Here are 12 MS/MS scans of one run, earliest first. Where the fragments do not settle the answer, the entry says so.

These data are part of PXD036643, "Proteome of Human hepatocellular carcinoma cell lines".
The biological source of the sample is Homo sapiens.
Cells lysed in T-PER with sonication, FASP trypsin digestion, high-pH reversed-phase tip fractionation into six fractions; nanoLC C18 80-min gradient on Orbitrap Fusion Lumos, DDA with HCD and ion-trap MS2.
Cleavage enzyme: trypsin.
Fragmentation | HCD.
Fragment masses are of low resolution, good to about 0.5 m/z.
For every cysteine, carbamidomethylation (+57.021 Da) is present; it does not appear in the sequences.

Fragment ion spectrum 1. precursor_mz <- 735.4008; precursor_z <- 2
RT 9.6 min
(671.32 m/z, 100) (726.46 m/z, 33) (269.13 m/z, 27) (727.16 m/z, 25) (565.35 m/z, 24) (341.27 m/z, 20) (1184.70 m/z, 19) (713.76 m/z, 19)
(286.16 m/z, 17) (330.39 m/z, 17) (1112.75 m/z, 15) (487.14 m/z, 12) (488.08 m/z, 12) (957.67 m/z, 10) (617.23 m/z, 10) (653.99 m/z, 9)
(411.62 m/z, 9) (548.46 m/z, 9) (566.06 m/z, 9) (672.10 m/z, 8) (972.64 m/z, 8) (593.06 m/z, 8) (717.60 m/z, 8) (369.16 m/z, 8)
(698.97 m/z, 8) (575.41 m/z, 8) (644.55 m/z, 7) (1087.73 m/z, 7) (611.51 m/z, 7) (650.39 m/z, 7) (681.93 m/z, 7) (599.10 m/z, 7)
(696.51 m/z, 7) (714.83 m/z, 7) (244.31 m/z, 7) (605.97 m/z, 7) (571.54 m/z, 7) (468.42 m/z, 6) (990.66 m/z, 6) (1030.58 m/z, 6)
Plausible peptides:
- ERPTSPAPHRPPK	near certain, 99%
PTMs: none | Molecular formula: C64H104N22O18 | Error: -1.9 ppm | Matched intensity: 53% | Source protein: NAD-dependent protein deacylase sirtuin-6 (SIRT6, Q8N6T7) | Protein positions: 334-346
Fragment matches: 244.31 is y2, 341.27 is y3, 1087.73 is y10, 1184.70 is y11, 593.06 is y11^2, 671.32 is y12^2, 286.16 is b2, 571.54 is b5, 565.35 is b10^2, 269.13 is b2-NH3, 650.39 is b6-H2O, 1112.75 is b10-NH3, 726.46 is precursor-H2O^2

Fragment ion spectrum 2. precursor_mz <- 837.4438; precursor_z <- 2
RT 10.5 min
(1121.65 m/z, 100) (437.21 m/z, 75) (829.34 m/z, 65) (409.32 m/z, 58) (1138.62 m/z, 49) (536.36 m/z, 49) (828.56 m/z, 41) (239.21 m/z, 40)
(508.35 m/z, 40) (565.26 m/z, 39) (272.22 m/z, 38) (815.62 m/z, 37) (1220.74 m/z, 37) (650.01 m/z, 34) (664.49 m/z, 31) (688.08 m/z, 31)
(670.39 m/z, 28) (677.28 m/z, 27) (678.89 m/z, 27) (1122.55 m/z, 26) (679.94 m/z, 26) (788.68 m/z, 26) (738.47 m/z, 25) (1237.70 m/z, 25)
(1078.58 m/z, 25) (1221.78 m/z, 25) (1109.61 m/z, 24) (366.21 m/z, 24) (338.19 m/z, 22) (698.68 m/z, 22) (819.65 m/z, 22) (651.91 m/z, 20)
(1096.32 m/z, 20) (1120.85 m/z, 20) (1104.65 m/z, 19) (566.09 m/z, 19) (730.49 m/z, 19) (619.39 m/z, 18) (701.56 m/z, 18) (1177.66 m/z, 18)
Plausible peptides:
- VVTHVQSGTAEHRPR	near certain, 99%
PTMs: none | Molecular formula: C70H116N26O22 | Error: -1.6 ppm | Matched intensity: 45% | Source protein: Protein TANC1 (TANC1, Q9C0D5) | Protein positions: 1705-1719
Fragment matches: 565.26 is y4, 1138.62 is y10, 1237.70 is y11, 619.39 is y11^2, 688.08 is y12^2, 738.47 is y13^2, 437.21 is b4, 536.36 is b5, 664.49 is b6, 1109.61 is b11, 678.89 is y12-H2O^2, 409.32 is a4, 508.35 is a5, 272.22 is y2 or a3, 828.56 is precursor-H2O^2, 566.09 is y4+i

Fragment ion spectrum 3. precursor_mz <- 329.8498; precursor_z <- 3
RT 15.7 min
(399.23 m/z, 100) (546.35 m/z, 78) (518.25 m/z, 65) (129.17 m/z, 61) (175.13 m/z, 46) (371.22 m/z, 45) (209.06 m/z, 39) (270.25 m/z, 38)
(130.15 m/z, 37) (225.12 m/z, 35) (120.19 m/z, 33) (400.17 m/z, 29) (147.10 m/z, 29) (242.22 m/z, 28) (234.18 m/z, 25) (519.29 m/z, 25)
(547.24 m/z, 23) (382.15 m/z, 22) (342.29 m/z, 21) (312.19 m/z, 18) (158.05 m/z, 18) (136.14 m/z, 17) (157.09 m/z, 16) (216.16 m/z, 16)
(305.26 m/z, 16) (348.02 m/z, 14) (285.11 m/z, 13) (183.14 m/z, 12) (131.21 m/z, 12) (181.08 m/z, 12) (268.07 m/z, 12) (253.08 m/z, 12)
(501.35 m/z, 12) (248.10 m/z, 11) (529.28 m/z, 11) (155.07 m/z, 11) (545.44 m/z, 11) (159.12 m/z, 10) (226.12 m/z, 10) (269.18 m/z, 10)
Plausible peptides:
- RLEFHASK	near certain, 99%
PTMs: none | Molecular formula: C44H70N14O12 | Error: -2.2 ppm | Matched intensity: 51% | Source protein: Rho family-interacting cell polarization regulator 1 (RIPOR1, Q6ZS17) | Protein positions: 135-142
Fragment matches: 147.10 is y1, 234.18 is y2, 305.26 is y3, 270.25 is b2, 399.23 is b3, 546.35 is b4, 342.29 is b5^2, 216.16 is y2-H2O, 242.22 is a2, 371.22 is a3, 129.17 is a1 or y1-H2O, 120.19 is Imm-F, 400.17 is b3+i, 547.24 is b4+i

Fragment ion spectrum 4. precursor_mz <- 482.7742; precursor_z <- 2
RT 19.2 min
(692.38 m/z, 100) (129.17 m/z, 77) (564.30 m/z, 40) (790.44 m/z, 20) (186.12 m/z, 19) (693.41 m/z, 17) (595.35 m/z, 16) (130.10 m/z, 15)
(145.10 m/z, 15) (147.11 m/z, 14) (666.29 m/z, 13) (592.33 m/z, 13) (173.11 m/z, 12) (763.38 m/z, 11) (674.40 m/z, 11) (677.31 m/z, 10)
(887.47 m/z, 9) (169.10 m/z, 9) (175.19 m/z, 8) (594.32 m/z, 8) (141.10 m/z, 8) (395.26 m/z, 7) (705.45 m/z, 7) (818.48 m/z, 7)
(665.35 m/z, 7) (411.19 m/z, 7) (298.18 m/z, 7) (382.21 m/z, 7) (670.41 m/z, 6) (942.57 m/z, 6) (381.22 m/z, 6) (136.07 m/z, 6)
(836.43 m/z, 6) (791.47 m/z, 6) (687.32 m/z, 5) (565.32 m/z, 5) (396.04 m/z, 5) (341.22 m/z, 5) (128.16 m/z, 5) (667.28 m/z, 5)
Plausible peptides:
- EAVTLYLR	toss-up, 60%
- KMLMKWK	long shot, 10%
Another sequence also explains some of the peaks.
Fragment matches for the first candidate: 175.19 is y1, 564.30 is y4, 665.35 is y5, 677.31 is b6, 790.44 is b7, 818.48 is y7-NH3, 173.11 is a2, 136.07 is Imm-Y, 565.32 is y4+i, 791.47 is b7+i

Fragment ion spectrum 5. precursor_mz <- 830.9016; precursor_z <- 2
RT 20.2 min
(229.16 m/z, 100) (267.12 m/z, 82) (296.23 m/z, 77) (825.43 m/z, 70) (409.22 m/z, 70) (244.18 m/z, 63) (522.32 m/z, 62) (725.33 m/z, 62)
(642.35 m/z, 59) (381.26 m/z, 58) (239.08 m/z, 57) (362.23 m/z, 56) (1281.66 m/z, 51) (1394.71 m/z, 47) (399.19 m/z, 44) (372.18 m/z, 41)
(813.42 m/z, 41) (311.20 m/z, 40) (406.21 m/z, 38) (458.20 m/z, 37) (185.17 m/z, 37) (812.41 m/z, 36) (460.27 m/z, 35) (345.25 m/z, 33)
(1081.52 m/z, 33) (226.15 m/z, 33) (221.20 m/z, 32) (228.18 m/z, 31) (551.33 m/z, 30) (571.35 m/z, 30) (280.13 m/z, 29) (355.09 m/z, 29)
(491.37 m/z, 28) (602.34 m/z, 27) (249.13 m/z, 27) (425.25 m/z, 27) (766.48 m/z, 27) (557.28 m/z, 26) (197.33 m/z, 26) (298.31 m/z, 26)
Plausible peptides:
- HELSLQQPQAGHCR	very likely, 90%
PTMs: only the fixed ones | Molecular formula: C68H109N25O22S | Error: -0.8 ppm | Matched intensity: 24% | Source protein: E3 ubiquitin-protein ligase SMURF1 (SMURF1, Q9HCE7) | Protein positions: 387-400
Fragment matches: 825.43 is y7, 1081.52 is y9, 1281.66 is y11, 1394.71 is y12, 267.12 is b2, 249.13 is b2-H2O, 362.23 is b3-H2O, 239.08 is a2

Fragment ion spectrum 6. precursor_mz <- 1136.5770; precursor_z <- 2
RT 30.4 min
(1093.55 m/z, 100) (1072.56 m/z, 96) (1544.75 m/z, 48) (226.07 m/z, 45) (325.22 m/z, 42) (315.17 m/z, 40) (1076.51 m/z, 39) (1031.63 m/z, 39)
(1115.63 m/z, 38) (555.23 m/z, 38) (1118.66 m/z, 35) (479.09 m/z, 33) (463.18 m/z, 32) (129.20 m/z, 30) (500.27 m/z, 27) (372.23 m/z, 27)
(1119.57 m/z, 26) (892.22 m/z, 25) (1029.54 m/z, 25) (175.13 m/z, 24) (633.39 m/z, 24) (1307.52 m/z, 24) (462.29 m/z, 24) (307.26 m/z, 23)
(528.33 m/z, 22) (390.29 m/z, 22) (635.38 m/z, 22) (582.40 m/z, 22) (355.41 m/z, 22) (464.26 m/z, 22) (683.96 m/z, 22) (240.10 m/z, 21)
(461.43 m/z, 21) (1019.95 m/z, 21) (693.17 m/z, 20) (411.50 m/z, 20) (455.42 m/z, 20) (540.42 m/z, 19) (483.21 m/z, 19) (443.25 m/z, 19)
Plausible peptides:
- EKGSVGAVPSGTSPGGVATTAAAGSR	very likely, 90%
PTMs: none | Molecular formula: C93H158N30O36 | Error: -2.7 ppm | Matched intensity: 26% | Source protein: NF-X1-type zinc finger protein NFXL1 (NFXL1, Q6ZNB6) | Protein positions: 38-63
Fragment matches: 175.13 is y1, 390.29 is y4, 461.43 is y5, 633.39 is y7, 1115.63 is y13, 1544.75 is y18, 315.17 is b3, 372.23 is y4-H2O, 443.25 is y5-H2O, 240.10 is b2-H2O, 483.21 is b5-H2O, 540.42 is b6-H2O

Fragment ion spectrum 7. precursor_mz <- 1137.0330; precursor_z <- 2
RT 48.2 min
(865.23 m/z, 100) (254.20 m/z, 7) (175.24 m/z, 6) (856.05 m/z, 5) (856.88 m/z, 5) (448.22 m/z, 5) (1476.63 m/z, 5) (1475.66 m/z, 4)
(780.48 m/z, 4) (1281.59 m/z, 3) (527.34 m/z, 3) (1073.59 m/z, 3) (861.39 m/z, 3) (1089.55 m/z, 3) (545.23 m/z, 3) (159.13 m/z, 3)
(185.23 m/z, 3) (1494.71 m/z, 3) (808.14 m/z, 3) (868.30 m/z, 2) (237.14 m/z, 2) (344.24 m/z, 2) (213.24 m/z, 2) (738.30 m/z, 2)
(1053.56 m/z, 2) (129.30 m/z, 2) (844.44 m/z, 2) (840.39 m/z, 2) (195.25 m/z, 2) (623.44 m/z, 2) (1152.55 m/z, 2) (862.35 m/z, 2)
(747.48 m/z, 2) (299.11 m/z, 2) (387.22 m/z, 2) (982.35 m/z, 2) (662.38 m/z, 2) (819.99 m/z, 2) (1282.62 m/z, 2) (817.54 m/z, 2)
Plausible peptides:
- KEATDPRPCEVENAVESWR	very likely, 90%
PTMs: only the fixed ones | Molecular formula: C95H149N29O34S | Error: -1.2 ppm | Matched intensity: 72% | Source protein: F-actin-capping protein subunit alpha-2 (CAPZA2, P47755) | Protein positions: 103-121
Fragment matches: 175.24 is y1, 448.22 is y3, 861.39 is y7, 1089.55 is y9, 1475.66 is y12, 738.30 is y12^2, 865.23 is y14^2, 545.23 is b5, 344.24 is y2-NH3, 844.44 is y7-NH3, 856.05 is y14-H2O^2, 527.34 is b5-H2O, 780.48 is b7-H2O, 159.13 is Imm-W, 862.35 is y7+i, 1476.63 is y12+i

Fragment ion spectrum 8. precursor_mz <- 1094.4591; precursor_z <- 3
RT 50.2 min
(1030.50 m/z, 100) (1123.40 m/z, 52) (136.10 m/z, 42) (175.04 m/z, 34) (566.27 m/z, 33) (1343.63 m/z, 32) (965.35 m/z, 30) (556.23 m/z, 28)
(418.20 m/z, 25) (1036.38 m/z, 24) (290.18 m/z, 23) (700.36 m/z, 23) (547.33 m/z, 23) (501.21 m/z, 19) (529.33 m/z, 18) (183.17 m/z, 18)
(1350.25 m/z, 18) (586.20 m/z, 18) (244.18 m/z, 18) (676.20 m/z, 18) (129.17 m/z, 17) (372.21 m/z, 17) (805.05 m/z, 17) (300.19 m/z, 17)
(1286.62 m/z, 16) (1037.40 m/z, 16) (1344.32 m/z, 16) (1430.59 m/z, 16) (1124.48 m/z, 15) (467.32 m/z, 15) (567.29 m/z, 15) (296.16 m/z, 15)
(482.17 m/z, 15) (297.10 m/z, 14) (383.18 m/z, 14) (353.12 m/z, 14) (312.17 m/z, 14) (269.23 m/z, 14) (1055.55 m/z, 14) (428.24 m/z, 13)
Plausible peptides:
- AGLGEGVPPGNYGNYGYANSGYSACEEENER	very likely, 90%
PTMs: only the fixed ones | Molecular formula: C138H197N39O53S | Error: -2.6 ppm | Matched intensity: 54% | Source protein: BET1 homolog (BET1, O15155) | Protein positions: 4-34
Fragment matches: 175.04 is y1, 418.20 is y3, 547.33 is y4, 676.20 is y5, 965.35 is y7, 1036.38 is y8, 1123.40 is y9, 1286.62 is y10, 1343.63 is y11, 1430.59 is y12, 129.17 is b2, 428.24 is b5, 529.33 is y4-H2O, 467.32 is b6-H2O, 566.27 is b7-H2O, 556.23 is a7, 136.10 is Imm-Y, 567.29 is b7-H2O+i, 1037.40 is y8+i, 1124.48 is y9+i

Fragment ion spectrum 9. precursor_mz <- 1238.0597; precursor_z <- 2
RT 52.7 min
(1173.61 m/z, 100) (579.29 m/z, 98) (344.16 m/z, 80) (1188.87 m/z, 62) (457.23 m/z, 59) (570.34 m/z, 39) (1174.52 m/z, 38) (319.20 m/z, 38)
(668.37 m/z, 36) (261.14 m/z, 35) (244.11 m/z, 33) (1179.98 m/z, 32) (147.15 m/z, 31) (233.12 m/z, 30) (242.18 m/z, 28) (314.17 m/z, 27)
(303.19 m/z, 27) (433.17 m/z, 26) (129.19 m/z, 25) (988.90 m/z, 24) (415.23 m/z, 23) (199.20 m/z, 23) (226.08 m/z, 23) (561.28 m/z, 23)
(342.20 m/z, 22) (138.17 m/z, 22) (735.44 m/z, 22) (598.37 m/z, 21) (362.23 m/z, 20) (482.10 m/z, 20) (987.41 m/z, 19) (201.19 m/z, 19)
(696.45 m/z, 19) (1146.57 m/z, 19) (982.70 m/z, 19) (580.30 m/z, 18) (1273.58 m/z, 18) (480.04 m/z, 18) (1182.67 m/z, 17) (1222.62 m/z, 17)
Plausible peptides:
- MSLQTDEDEHSIEMHLPYTAK	very likely, 90%
PTMs: none | Molecular formula: C105H163N27O38S2 | Error: -1.8 ppm | Matched intensity: 25% | Source protein: Protein MEMO1 (MEMO1, Q9Y316) | Protein positions: 122-142
Fragment matches: 147.15 is y1, 319.20 is y3, 482.10 is y4, 579.29 is y5, 561.28 is b5, 1273.58 is b11, 129.19 is y1-H2O, 314.17 is b3-H2O, 201.19 is b2-H2O or y2-NH3, 580.30 is y5+i

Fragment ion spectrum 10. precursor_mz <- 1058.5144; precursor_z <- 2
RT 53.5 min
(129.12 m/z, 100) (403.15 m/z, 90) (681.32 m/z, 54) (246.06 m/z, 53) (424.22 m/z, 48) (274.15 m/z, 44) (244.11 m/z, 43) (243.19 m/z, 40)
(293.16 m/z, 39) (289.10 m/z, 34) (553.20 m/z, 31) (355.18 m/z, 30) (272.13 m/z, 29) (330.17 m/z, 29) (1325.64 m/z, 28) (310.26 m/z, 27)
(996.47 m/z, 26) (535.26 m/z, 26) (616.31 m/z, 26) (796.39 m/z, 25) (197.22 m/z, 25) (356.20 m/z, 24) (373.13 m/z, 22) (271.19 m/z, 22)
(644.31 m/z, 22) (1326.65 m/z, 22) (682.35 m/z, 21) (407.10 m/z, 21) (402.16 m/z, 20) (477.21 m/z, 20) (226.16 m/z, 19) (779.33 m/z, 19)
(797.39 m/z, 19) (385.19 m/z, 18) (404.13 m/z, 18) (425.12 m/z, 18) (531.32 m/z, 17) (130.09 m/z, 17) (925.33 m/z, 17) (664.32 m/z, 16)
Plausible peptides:
- KCLELFSELAEDKENYK	near certain, 99%
PTMs: only the fixed ones | Molecular formula: C93H146N22O32S | Error: -2.4 ppm | Matched intensity: 59% | Source protein: Heat shock protein HSP 90-beta (HSP90AB1, P08238) | Protein positions: 411-427
Fragment matches: 310.26 is y2, 424.22 is y3, 553.20 is y4, 681.32 is y5, 796.39 is y6, 925.33 is y7, 996.47 is y8, 1325.64 is y11, 289.10 is b2, 402.16 is b3, 531.32 is b4, 644.31 is b5, 129.12 is y1-H2O, 293.16 is y2-NH3, 407.10 is y3-NH3, 535.26 is y4-H2O, 664.32 is y5-NH3, 779.33 is y6-NH3, 271.19 is b2-H2O, 272.13 is b2-NH3, 385.19 is b3-NH3, 616.31 is a5, 425.12 is y3+i, 682.35 is y5+i, 1326.65 is y11+i

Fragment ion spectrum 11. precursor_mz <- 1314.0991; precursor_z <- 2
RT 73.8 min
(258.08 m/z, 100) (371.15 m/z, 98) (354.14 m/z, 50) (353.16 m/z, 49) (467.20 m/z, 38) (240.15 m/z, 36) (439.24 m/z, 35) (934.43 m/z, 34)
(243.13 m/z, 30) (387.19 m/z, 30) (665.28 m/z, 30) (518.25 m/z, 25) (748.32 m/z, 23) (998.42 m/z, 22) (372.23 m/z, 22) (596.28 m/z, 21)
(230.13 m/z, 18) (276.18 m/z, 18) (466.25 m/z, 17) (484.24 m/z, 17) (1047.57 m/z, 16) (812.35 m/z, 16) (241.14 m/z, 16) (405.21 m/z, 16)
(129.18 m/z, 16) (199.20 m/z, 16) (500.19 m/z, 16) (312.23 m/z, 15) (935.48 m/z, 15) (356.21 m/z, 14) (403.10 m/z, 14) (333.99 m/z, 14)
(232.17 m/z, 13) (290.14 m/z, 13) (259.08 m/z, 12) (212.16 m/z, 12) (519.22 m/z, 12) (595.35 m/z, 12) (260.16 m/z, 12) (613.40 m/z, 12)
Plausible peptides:
- QELIECVANSDEQLGEM[Oxidation]FLEEK	very likely, 90%
PTMs: oxidation on M17 | Molecular formula: C110H175N27O43S2 | Error: +2.2 ppm | Matched intensity: 67% | Source protein: Elongation factor G, mitochondrial (GFM1, Q96RP9) | Protein positions: 251-272
Fragment matches: 276.18 is y2, 405.21 is y3, 518.25 is y4, 665.28 is y5, 812.35 is y6, 998.42 is y8, 258.08 is b2, 371.15 is b3, 484.24 is b4, 613.40 is b5, 387.19 is y3-H2O, 500.19 is y4-H2O, 240.15 is b2-H2O, 353.16 is b3-H2O, 354.14 is b3-NH3, 466.25 is b4-H2O, 467.20 is b4-NH3, 595.35 is b5-H2O, 596.28 is b5-NH3, 230.13 is a2, 372.23 is b3+i

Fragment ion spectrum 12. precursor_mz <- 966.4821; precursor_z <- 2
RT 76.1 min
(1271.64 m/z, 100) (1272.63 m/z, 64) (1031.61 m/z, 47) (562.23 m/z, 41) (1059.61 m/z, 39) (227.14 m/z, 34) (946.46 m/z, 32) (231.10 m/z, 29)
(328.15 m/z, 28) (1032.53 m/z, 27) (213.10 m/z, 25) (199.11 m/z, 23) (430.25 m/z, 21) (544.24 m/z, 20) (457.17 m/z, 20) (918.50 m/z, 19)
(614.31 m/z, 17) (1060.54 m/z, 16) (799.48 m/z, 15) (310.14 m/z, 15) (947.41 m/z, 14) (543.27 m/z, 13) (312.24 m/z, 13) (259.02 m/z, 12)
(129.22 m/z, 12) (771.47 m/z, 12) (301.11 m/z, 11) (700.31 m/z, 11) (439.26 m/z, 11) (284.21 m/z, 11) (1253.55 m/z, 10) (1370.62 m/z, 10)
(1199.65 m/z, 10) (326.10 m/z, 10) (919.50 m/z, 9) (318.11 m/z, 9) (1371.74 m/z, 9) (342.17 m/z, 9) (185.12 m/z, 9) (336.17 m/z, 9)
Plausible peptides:
- ERDVLSVFLPDVPETES	very likely, 90%
PTMs: none | Molecular formula: C85H134N20O31 | Error: -1.4 ppm | Matched intensity: 55% | Source protein: Organic solute transporter subunit beta (SLC51B, Q86UW2) | Protein positions: 112-128
Fragment matches: 336.17 is y3, 562.23 is y5, 700.31 is b6, 799.48 is b7, 946.46 is b8, 1059.61 is b9, 1271.64 is b11, 1370.62 is b12, 318.11 is y3-H2O, 544.24 is y5-H2O, 771.47 is a7, 918.50 is a8, 1031.61 is a9, 947.41 is b8+i, 1060.54 is b9+i, 1272.63 is b11+i, 1371.74 is b12+i